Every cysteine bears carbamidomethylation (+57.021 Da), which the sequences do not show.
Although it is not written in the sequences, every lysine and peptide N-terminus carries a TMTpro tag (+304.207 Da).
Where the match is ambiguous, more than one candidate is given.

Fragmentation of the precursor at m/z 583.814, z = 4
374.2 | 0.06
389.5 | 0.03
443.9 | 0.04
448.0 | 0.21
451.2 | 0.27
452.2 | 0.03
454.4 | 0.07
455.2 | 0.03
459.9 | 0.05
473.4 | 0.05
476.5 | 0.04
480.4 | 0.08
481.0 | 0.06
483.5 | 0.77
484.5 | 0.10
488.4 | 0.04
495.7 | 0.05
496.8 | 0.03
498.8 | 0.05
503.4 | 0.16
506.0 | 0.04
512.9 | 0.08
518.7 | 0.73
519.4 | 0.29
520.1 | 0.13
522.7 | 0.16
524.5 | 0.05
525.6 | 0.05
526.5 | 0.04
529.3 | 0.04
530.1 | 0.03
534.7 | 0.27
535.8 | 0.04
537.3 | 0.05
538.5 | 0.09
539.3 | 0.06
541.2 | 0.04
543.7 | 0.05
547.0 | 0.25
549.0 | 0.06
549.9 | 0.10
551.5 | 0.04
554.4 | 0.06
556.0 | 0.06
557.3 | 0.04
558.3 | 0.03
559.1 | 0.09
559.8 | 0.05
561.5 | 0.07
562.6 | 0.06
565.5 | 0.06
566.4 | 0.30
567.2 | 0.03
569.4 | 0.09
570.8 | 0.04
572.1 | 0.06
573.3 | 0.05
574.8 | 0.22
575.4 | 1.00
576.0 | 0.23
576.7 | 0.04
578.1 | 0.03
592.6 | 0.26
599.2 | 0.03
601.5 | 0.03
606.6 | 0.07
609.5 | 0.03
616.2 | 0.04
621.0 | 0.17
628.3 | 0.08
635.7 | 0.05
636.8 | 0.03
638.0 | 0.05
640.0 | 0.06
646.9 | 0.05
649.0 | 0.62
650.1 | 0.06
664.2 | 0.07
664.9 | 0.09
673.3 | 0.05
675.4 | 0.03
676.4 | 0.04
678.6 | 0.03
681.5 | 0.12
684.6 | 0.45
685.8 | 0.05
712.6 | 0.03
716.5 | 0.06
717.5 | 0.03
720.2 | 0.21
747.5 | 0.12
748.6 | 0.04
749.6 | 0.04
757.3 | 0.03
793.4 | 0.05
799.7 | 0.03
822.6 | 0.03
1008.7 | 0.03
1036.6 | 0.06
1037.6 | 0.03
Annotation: 451.2 y1, 503.4 y7 2+, 575.4 y9 2+, 649.0 y10 2+, 684.6 y11 2+, 720.2 y12 2+, 483.5 b6 2+, 1036.6 b7, 518.7 b7 2+, 592.6 b8 2+, 621.0 b9 2+, 566.4 y9-H2O 2+, 547.0 y8 2+ or b2, 452.2 y1 M+1, 1037.6 b7 M+1
Rank 1: ELEAFAAFGSD[Dehydrated]LDAASK (speculative) or ELEAFAAFGSDLDAAS[Dehydrated]K (speculative) or ELEAFAAFGSDLD[Dehydrated]AASK (speculative)
Localization is not certain.
Species: Streptomyces venezuelae | Precursor neutral mass: 2331.227 Da

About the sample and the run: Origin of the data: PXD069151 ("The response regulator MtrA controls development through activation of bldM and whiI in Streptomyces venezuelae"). Source organism: Streptomyces venezuelae. The study asks how the response regulator MtrA controls development in Streptomyces venezuelae, whose deletion mutant is bald on R2YE but sporulates on MYM agar. Wild-type and mtrA deletion strains were grown on MYM or R2YE (without glucose) agar and compared by TMT-multiplexed proteomics. Recorded for this sample: strain: NRRL B-65442; material: mycelium from agar colonies; time: 5 days; mixed channels: wild type and mtrA deletion, each on MYM agar and R2YE agar; genome: NZ_CP018074.1. Protein digestion was performed with trypsin. Data were collected with CID fragmentation on Orbitrap Eclipse. Fragment masses are of low resolution, good to about 0.5 m/z.